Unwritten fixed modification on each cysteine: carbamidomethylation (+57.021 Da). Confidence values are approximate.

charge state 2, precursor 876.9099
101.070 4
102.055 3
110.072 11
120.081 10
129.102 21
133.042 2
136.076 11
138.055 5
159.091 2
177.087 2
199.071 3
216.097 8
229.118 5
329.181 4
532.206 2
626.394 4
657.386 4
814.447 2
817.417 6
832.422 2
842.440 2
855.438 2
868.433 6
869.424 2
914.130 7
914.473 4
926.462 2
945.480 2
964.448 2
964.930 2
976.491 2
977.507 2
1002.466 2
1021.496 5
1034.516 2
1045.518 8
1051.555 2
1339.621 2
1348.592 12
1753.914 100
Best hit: SQLKTVCVEMGDVESA, good
PTMs: only the fixed ones; Chemical formula: C71H121N19O28S2; Intensity explained: 20%; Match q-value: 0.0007; From protein: 4-trimethylaminobutyraldehyde dehydrogenase (Aldh9a1, Q9JLJ2); Species: Mus musculus; Measured neutral mass: 1751.805 Da
Peak identities: 177.087 y2 | 216.097 b2 | 329.181 b3 | 657.386 b6 | 817.417 b7 | 1045.518 b9 | 1348.592 b12 | 199.071 b2-NH3 | 101.070 immonium Q | 102.055 immonium E | 133.042 immonium C(cam)

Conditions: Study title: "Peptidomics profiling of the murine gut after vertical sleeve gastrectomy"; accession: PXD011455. Sampled organism(s): Mus musculus. Experimental condition: extract: 80% acetonitrile supernatant, HLB solid phase extraction, reduced and alkylated peptides. No protease was added before measurement. The instrument in this experiment was Q Exactive.